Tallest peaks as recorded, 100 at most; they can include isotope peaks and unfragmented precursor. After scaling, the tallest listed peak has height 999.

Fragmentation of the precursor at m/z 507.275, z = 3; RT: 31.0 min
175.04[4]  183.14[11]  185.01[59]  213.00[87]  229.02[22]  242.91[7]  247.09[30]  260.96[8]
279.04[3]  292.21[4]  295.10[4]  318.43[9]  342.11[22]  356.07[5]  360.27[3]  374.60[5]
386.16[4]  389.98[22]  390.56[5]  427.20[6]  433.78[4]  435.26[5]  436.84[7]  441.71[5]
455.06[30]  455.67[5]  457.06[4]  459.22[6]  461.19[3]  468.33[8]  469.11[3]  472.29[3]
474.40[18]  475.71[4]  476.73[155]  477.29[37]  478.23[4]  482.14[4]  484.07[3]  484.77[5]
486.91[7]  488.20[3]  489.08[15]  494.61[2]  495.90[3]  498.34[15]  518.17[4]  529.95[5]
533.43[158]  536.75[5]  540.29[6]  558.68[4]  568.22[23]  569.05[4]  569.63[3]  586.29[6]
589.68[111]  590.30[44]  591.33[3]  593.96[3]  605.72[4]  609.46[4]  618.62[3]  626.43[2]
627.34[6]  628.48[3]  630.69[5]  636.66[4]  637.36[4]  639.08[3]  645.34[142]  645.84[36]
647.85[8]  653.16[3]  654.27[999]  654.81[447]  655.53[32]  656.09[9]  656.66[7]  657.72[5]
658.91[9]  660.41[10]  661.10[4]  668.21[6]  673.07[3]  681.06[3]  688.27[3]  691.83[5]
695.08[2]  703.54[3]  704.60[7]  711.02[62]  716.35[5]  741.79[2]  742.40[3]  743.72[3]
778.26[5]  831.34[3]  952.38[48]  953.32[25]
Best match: VIELLPIDEAHDR
Posterior probability: 0.99
Mods: none
Elemental formula: C67H110N18O22
Calculated monoisotopic mass: 1518.8042 Da
Intensity explained: 65%
Bond coverage: 6 of 12
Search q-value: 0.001
Taxon: Halobacterium salinarum
Measured neutral mass: 1518.803 Da
Assignments:
952.38,y_8
476.73,y_8²⁺
533.43,y_9²⁺
589.68,y_10²⁺
654.27,y_11²⁺
711.02,y_12²⁺
213.00,b_2
342.11,b_3
455.06,b_4
568.22,b_5
389.98,b_7²⁺
645.34,y_11-H2O²⁺
185.01,a_2
569.05,b_5 iso1
953.32,y_8 iso1

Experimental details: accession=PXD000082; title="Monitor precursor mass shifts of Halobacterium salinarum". Species in the dataset: Halobacterium salinarum and Homo sapiens. Enzymatic digestion was performed using trypsin. The mass spectrometer used was LTQ Orbitrap, with CID as the fragmentation method. Fragment masses are of low resolution, good to about 0.5 m/z.